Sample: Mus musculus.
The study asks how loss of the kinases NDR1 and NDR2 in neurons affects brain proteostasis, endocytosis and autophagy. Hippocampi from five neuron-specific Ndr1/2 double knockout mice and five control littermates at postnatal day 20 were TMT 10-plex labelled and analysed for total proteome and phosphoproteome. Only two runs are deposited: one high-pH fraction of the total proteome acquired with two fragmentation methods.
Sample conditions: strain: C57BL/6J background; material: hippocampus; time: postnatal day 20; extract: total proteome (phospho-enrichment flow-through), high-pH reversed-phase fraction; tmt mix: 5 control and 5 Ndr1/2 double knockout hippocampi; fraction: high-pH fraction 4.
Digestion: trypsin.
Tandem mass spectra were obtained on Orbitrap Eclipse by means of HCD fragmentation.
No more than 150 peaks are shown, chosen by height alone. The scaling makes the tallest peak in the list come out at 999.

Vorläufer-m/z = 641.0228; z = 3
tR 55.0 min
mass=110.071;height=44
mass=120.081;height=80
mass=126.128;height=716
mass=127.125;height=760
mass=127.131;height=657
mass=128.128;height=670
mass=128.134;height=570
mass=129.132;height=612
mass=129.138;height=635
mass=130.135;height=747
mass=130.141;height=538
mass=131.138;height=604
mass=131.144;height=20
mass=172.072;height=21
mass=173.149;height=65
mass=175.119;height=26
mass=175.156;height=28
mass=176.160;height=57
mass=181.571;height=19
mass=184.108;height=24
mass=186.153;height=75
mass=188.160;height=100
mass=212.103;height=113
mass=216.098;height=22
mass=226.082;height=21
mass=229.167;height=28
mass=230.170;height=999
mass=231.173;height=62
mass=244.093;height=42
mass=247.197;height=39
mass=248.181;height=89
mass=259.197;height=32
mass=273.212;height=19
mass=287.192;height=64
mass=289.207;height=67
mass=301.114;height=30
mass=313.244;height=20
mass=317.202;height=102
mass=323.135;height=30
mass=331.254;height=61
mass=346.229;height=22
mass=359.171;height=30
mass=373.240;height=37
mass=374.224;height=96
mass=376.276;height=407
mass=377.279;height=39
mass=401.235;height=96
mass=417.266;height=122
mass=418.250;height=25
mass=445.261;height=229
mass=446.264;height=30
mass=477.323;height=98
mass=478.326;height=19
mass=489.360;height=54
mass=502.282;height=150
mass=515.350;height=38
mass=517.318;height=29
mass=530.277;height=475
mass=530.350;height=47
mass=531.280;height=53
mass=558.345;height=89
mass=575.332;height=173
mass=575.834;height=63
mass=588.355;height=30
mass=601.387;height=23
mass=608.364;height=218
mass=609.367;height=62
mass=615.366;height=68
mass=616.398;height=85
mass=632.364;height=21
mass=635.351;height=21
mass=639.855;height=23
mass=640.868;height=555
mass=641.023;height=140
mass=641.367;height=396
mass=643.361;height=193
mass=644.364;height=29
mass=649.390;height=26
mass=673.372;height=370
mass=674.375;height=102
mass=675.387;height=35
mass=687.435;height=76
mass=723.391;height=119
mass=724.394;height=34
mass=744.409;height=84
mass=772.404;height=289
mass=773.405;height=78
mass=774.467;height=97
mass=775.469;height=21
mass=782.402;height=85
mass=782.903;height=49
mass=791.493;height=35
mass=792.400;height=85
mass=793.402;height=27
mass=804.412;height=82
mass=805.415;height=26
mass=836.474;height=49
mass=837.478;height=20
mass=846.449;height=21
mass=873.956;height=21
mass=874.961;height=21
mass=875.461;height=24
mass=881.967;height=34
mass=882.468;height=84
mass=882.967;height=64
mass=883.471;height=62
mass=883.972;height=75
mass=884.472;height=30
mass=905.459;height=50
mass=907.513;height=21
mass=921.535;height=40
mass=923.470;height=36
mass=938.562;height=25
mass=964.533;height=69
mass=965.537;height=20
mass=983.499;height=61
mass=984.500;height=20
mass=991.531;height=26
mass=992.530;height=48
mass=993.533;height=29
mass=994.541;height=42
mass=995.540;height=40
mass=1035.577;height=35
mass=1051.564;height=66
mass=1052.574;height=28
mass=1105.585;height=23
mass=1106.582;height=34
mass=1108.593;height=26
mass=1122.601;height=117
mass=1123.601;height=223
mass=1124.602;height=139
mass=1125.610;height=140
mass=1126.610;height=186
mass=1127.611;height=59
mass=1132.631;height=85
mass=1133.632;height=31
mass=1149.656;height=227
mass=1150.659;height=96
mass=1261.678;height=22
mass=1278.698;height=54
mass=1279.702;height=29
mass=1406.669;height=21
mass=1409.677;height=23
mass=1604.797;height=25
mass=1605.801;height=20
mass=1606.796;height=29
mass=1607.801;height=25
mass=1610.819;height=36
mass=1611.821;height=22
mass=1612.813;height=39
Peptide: [+229.1629]-GNEIEPNFSATRK[+229.1629]
ID confidence: 99%
Error: -0.3 ppm
Explained intensity: 63%
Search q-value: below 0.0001
Protein match: Arpin (Arpin, Q9D0A3)
Protein's organism: Mus musculus
Marked peaks:
imm. F: 120.081
reporter: 126.128
reporter: 127.125
reporter: 127.131
reporter: 128.128
reporter: 128.134
reporter: 129.132
reporter: 129.138
reporter: 130.135
reporter: 130.141
reporter: 131.138
reporter: 131.144
intact tag: 230.170
intact tag iso1: 231.173
a1+: 259.197
b1+: 287.192
internal PNF: 359.171
a2+: 373.240
y1+: 376.276
y1+ iso1: 377.279
b2+: 401.235
a3+: 502.282
y2-NH3+: 515.350
b3+: 530.277
b3+ iso1: 531.280
y8++: 575.332
y8++ iso1: 575.834
a4+: 615.366
y3-NH3+: 616.398
precursor-NH3+++: 635.351
precursor+++: 641.023
b4+: 643.361
b4+ iso1: 644.364
y4-NH3+: 687.435
a5+: 744.409
b5+: 772.404
b5+ iso1: 773.405
y5-NH3+: 774.467
y5-NH3+ iso1: 775.469
y5+: 791.493
y6-NH3+: 921.535
y6+: 938.562
b7+: 983.499
b7+ iso1: 984.500
y7-NH3+: 1035.577
y8-NH3+: 1132.631
y8-NH3+ iso1: 1133.632
y8+: 1149.656
y8+ iso1: 1150.659
y9-NH3+: 1261.678
y9+: 1278.698
y9+ iso1: 1279.702